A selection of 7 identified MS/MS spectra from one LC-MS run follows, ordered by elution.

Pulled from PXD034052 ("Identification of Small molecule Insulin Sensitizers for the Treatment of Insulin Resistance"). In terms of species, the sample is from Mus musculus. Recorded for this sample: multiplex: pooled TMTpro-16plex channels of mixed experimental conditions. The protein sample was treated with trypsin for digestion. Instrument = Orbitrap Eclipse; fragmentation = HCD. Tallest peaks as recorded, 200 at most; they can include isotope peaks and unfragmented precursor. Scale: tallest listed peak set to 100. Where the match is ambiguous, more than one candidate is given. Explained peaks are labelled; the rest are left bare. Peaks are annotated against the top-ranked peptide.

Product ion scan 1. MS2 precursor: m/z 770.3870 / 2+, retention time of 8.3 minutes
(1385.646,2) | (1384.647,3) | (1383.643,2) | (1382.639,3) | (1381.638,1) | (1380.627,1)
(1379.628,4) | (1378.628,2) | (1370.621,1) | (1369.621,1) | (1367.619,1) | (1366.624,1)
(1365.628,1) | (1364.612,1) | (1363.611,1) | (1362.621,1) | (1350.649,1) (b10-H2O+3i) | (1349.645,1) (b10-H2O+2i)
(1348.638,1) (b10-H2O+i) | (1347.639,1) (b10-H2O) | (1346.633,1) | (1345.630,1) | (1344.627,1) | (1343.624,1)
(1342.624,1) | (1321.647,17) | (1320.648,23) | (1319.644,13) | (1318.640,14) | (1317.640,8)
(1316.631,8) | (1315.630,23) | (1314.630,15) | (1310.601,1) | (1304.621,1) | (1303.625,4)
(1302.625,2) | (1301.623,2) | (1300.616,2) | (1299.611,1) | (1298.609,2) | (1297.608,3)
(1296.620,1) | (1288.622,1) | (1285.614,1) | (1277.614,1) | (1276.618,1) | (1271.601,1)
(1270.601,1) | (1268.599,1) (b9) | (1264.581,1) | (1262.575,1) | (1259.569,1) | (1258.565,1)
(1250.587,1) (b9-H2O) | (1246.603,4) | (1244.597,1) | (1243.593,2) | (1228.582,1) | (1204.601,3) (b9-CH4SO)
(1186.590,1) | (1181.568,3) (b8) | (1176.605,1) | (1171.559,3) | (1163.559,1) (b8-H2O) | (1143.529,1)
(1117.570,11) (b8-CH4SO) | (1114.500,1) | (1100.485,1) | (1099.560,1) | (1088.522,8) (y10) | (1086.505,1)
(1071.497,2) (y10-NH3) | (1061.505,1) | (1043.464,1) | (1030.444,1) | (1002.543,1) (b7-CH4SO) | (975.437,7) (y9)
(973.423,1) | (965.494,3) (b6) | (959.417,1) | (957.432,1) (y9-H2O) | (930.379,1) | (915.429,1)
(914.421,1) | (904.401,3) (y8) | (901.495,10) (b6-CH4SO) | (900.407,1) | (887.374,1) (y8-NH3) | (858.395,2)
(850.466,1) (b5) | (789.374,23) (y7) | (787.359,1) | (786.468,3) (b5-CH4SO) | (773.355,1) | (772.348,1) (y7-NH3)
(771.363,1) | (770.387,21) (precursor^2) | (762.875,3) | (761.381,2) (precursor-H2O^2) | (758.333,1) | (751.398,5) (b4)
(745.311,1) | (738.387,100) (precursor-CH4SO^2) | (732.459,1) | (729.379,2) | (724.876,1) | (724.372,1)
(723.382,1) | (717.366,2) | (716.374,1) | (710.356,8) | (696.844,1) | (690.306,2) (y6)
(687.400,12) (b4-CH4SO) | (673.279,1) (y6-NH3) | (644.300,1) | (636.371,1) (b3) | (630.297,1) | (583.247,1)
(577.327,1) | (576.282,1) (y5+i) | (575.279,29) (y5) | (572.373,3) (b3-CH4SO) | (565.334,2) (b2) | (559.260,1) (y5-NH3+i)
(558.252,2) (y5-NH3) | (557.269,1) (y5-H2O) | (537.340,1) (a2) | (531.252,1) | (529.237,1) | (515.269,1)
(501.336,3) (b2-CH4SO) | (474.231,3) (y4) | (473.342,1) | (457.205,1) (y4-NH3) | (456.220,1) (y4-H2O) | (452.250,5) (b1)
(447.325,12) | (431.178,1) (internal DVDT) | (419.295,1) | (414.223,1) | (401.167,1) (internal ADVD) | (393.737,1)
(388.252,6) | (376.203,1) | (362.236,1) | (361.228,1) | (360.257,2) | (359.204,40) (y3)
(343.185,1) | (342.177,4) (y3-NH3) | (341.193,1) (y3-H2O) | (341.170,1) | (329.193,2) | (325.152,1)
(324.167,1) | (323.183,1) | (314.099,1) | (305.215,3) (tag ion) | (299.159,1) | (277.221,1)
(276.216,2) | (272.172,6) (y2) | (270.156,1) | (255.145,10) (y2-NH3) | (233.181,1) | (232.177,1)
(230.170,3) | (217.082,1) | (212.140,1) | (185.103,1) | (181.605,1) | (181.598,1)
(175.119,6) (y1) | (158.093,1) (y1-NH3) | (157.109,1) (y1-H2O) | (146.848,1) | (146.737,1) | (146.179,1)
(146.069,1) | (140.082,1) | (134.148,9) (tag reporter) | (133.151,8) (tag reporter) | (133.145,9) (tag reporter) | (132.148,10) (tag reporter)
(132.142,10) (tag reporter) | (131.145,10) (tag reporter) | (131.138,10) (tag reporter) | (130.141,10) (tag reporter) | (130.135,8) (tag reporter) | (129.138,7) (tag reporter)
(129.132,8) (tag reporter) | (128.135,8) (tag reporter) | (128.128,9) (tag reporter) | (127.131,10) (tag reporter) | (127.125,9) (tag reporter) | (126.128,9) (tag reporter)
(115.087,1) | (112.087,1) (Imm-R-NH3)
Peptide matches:
1. (+304.21)-M(+15.99)IADVDTDSPR (0.99)
Protein match: Apoptosis regulator BAX (Bax, Q07813)

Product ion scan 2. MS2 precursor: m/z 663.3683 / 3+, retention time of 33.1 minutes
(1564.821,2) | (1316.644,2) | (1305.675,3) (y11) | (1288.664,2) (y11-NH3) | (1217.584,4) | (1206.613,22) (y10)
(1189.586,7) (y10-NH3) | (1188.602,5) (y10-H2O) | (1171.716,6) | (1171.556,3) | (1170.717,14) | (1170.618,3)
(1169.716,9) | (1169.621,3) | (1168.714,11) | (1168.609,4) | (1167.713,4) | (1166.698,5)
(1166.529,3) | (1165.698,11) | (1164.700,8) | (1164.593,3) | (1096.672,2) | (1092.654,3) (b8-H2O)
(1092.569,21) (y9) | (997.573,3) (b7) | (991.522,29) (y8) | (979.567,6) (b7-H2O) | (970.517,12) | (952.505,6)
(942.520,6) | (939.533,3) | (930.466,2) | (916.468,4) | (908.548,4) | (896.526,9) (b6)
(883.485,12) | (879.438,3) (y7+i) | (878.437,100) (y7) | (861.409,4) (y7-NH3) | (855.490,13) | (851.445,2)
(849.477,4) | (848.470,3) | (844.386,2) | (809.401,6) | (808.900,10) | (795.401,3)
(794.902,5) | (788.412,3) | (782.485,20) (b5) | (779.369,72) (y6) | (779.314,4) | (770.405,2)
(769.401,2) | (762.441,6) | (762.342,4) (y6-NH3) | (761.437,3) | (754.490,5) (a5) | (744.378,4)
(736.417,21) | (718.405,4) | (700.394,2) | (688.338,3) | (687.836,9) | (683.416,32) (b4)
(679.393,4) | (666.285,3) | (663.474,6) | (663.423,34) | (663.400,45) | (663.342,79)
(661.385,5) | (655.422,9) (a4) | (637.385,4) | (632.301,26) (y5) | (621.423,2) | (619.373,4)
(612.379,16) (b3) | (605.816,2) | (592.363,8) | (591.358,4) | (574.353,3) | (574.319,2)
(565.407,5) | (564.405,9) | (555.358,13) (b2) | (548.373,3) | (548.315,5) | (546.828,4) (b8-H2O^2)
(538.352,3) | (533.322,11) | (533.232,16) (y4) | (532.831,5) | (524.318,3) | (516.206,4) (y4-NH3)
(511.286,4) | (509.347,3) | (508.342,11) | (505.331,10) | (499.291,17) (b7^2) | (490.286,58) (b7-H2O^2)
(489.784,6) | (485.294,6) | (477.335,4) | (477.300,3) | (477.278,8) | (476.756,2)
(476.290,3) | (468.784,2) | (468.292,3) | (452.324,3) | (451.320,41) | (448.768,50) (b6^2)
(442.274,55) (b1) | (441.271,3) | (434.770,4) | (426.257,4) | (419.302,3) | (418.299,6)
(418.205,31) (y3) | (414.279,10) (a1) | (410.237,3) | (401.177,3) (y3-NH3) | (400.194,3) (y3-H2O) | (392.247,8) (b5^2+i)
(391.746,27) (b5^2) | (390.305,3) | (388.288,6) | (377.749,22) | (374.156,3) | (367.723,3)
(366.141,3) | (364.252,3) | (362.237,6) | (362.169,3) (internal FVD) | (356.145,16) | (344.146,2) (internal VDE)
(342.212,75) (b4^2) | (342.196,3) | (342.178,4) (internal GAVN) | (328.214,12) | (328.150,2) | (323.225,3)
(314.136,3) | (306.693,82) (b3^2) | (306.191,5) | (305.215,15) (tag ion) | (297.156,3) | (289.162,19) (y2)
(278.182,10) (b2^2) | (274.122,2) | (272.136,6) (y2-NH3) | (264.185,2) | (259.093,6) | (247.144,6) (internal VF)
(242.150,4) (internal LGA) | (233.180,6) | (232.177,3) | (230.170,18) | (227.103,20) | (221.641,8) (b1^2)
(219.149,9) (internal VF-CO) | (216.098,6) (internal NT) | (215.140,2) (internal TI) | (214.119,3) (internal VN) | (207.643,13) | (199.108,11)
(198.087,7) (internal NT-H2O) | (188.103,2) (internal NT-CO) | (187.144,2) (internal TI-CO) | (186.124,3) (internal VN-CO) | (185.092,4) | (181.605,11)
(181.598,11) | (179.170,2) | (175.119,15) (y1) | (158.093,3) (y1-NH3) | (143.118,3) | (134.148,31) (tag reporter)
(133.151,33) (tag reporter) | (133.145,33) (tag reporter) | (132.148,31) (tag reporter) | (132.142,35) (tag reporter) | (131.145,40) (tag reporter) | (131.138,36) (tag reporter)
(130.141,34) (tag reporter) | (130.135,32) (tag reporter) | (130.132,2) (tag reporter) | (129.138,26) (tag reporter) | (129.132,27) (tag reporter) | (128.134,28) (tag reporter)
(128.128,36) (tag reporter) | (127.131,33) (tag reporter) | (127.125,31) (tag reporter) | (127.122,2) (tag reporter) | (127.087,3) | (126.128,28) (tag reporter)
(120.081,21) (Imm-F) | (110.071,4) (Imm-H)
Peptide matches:
1. (+304.21)-HLGAVNTIVFVDENR (0.99)
Protein match: Pre-mRNA-processing factor 17 (Cdc40, Q9DC48)

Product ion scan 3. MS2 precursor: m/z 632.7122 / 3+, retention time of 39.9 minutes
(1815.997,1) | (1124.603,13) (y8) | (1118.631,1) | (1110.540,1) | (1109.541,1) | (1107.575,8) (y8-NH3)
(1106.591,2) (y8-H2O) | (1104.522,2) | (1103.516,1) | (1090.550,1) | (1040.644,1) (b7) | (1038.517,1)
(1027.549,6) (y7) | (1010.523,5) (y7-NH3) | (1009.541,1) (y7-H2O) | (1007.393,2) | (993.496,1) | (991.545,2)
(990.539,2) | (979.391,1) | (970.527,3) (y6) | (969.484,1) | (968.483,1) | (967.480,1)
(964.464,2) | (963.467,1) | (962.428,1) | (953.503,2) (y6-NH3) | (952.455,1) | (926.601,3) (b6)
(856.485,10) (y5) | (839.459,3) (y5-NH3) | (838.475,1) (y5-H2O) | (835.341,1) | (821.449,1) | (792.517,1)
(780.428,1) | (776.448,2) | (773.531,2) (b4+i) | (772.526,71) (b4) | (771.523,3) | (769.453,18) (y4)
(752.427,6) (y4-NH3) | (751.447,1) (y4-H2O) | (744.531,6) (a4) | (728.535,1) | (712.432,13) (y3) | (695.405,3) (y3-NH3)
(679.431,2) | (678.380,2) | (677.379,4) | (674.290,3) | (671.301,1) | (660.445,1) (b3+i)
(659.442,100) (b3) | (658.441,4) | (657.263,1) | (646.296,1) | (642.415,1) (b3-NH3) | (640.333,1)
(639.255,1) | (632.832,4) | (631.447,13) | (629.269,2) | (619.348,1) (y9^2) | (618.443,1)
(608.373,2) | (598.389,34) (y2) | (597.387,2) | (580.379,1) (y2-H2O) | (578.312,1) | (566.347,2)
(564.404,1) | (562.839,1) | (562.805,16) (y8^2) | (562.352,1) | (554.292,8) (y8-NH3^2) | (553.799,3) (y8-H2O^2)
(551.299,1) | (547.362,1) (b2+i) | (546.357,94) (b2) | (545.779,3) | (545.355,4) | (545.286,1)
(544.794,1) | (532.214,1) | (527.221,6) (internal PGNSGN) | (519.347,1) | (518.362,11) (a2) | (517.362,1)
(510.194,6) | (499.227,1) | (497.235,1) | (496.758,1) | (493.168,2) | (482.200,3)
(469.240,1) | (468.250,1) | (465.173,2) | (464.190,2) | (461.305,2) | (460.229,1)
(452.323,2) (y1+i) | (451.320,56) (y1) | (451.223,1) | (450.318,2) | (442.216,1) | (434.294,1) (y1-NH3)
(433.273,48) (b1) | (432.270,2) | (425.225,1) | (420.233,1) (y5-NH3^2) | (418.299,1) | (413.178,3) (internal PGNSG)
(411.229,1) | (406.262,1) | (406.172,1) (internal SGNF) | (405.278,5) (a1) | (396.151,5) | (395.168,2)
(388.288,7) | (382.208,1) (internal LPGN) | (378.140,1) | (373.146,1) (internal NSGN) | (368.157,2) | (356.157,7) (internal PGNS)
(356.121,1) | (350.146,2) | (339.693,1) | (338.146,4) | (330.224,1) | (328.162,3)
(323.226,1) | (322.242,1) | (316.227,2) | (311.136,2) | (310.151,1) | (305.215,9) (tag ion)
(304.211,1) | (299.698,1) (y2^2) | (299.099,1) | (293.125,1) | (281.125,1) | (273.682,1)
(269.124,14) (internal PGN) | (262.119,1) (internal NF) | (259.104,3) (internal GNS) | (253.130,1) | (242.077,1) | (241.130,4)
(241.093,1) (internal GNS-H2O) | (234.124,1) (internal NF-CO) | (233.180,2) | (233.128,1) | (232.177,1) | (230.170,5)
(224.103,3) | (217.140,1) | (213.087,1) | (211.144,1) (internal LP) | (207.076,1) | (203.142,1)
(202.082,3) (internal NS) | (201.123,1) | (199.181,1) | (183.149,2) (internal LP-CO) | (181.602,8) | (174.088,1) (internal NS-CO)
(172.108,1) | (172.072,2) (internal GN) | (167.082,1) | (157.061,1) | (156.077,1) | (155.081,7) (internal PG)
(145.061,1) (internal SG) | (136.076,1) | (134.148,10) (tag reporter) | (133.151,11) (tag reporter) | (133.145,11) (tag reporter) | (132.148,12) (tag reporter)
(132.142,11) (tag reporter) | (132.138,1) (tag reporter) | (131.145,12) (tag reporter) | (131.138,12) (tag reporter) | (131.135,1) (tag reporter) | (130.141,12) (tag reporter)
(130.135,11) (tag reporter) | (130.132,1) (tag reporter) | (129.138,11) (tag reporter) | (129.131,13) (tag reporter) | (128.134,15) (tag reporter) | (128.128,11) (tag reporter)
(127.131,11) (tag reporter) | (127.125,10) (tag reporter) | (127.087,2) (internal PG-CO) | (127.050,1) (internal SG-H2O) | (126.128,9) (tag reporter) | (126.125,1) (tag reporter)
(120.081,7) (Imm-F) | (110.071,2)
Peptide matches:
1. (+304.21)-QLILPGNSGNFK(+304.21) (0.99)
Protein match: SLAIN motif-containing protein 2 (Slain2, Q8CI08)

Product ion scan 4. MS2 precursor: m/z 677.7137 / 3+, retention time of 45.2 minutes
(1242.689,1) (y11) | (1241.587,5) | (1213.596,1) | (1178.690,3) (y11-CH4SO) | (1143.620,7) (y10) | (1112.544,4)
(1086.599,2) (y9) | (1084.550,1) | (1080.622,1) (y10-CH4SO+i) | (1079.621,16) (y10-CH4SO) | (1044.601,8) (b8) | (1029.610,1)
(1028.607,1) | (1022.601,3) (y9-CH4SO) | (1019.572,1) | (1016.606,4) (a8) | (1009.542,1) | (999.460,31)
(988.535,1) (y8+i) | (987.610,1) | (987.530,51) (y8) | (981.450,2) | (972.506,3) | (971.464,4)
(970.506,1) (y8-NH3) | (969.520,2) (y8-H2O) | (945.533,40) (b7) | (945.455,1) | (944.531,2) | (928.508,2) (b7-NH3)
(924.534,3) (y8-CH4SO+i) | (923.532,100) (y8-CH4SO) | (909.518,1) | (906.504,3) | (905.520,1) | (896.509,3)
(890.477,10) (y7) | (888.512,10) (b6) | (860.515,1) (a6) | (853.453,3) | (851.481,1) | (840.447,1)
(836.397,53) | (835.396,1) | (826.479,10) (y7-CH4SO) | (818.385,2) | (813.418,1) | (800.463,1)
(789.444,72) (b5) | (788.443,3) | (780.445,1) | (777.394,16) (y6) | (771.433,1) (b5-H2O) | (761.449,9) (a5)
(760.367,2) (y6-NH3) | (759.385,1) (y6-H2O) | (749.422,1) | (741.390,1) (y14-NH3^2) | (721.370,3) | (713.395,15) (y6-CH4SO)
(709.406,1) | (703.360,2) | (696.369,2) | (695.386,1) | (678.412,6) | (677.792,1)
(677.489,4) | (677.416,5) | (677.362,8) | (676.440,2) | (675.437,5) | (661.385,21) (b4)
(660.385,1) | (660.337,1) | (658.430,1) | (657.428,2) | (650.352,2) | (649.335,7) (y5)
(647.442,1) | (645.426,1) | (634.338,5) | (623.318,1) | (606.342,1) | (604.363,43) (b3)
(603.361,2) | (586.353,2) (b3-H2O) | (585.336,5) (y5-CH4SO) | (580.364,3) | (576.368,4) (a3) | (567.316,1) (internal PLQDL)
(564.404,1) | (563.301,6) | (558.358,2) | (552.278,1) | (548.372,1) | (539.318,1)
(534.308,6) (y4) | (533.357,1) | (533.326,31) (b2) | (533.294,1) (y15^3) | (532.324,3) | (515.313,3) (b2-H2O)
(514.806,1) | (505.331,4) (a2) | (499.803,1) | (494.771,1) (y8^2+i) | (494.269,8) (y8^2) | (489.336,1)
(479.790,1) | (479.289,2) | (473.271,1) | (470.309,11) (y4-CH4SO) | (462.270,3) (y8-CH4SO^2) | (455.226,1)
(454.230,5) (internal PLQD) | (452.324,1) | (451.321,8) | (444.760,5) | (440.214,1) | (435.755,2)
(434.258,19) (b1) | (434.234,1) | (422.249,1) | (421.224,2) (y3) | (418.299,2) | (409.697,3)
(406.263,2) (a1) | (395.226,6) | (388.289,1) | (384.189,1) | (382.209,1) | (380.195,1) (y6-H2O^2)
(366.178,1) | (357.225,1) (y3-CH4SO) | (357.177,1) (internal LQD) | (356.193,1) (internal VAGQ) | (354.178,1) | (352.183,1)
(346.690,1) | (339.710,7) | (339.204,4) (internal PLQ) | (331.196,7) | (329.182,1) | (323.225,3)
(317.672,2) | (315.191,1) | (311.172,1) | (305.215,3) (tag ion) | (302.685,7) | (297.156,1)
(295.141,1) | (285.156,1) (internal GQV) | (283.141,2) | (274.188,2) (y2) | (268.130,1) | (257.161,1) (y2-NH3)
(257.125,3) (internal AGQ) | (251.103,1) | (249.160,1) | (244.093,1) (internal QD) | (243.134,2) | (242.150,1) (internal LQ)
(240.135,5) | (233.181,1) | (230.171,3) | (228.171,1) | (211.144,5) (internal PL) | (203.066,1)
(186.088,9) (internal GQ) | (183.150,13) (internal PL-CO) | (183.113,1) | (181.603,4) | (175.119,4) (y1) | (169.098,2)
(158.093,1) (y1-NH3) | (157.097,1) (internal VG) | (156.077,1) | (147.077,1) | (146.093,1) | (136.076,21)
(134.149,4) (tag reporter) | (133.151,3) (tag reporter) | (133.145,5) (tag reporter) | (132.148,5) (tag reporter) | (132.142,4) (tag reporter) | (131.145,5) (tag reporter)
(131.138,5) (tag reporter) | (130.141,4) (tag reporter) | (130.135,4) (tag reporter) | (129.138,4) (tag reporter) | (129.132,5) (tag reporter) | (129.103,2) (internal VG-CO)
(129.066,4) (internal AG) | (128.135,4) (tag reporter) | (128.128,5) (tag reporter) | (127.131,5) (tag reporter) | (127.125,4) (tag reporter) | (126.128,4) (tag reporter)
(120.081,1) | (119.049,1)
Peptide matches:
1. (+304.21)-EVAGQVGVPLQDLM(+15.99)VR (0.99)

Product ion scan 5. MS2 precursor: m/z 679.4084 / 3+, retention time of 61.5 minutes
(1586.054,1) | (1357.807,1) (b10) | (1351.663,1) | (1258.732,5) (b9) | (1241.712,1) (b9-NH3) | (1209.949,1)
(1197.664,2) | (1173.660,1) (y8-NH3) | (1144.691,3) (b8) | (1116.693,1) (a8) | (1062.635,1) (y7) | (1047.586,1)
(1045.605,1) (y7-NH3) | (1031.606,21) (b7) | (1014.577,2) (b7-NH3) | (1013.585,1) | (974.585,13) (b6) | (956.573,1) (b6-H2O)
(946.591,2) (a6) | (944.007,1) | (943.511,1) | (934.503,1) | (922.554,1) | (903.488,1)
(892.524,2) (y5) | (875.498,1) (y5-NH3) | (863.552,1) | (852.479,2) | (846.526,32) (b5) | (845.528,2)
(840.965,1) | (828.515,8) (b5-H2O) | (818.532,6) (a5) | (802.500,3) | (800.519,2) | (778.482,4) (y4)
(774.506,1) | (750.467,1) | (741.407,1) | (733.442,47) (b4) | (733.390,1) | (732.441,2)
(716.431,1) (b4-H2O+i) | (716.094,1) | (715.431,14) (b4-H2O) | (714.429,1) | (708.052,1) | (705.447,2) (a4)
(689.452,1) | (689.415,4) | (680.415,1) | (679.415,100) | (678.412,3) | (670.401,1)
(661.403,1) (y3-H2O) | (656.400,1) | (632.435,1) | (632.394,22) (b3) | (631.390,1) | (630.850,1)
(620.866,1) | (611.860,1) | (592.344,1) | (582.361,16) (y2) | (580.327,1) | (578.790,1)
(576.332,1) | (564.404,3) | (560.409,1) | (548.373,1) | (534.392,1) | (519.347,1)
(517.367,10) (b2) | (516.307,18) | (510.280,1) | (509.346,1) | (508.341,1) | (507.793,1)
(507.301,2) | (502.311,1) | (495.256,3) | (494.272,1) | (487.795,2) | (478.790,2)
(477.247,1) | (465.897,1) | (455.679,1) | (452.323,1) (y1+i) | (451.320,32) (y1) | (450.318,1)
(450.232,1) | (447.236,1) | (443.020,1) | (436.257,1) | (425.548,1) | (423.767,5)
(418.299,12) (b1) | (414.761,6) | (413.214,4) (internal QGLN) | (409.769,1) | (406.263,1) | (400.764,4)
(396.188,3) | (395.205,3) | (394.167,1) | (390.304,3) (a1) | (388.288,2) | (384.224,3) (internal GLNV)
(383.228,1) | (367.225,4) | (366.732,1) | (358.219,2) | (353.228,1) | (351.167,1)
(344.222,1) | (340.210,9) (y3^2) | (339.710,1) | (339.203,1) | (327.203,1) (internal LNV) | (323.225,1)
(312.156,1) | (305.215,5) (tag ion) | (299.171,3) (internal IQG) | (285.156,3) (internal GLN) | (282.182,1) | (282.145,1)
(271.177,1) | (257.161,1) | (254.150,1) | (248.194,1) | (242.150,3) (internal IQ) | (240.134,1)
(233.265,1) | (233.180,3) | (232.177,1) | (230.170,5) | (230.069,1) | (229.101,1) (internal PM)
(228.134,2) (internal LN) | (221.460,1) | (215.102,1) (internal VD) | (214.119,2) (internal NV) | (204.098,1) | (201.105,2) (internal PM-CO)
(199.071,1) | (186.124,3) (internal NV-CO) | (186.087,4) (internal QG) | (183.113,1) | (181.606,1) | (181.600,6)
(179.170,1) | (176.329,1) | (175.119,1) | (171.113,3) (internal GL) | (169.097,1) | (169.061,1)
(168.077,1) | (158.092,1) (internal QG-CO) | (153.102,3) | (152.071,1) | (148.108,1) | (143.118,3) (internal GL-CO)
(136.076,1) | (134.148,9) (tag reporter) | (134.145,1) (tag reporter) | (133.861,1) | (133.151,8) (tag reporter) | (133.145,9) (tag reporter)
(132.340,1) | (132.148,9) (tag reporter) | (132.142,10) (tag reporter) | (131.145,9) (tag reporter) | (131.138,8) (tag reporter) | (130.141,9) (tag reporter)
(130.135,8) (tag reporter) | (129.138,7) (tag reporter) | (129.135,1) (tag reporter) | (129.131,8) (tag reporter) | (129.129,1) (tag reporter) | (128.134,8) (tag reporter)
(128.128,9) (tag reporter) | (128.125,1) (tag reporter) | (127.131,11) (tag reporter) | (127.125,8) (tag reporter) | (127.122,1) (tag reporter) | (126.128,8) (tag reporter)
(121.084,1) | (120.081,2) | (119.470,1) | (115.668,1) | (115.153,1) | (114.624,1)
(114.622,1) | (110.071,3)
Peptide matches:
1. (+304.21)-IVDTIQGLNVPMK(+304.21) (0.99)
Protein match: Nuclear pore complex protein Nup214 (Nup214, Q80U93)

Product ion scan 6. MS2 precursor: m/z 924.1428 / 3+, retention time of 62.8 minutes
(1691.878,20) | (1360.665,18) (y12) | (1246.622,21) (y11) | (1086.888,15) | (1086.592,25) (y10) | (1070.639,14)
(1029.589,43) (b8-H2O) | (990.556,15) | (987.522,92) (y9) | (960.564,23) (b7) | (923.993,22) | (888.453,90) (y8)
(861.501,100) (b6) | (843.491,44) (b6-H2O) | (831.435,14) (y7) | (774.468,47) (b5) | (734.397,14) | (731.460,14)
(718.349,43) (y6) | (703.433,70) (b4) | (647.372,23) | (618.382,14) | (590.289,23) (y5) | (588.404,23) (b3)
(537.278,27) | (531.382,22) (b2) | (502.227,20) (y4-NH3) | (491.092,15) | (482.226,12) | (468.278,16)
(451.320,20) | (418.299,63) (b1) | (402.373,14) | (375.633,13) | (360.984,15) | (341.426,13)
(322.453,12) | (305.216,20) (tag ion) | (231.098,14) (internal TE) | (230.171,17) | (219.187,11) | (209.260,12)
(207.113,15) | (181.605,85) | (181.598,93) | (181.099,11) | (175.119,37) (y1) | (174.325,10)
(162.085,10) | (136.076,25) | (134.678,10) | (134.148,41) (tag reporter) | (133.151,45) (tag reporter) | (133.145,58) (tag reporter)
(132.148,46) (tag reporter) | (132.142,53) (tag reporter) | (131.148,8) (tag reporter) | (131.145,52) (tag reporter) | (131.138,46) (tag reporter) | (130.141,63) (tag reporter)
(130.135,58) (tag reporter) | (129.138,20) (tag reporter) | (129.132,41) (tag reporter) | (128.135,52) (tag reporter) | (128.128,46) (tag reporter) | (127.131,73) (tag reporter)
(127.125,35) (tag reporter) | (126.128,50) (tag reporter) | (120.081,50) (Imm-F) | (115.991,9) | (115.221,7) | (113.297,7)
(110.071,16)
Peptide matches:
1. (+304.21)-LLGDASVSFTDNC(+57.02)VVGIQANTER (0.99)

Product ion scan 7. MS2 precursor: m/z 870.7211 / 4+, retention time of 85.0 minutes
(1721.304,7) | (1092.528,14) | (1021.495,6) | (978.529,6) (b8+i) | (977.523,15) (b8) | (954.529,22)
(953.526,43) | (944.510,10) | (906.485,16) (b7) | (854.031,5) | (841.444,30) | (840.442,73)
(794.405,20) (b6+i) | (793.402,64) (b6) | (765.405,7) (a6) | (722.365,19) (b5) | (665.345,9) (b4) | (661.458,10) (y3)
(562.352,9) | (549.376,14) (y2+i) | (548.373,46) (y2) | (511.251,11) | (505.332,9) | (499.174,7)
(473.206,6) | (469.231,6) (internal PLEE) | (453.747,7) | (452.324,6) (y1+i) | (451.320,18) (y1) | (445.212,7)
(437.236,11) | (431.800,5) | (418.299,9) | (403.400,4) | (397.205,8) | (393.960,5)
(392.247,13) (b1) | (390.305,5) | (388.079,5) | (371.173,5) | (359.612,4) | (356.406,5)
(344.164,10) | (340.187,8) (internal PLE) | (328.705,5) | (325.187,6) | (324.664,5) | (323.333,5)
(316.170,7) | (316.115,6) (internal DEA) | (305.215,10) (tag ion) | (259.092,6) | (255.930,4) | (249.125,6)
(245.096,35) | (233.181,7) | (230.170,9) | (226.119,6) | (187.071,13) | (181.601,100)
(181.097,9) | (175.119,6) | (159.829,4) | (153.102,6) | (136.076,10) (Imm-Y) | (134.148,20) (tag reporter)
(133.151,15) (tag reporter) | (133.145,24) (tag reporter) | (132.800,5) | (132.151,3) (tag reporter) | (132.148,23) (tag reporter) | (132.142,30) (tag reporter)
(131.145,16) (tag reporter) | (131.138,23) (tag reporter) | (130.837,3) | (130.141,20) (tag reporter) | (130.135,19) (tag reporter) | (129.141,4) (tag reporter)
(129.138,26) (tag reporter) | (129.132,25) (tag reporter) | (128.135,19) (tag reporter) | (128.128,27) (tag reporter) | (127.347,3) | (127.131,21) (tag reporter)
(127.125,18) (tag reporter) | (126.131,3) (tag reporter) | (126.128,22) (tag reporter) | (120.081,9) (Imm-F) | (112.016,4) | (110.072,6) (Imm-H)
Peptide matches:
1. (+304.21)-SGTDGAIALTGVDEAYPLEEFQHLLPK(+304.21) (0.90)
Protein match: Xaa-Pro aminopeptidase 3 (Xpnpep3, B7ZMP1)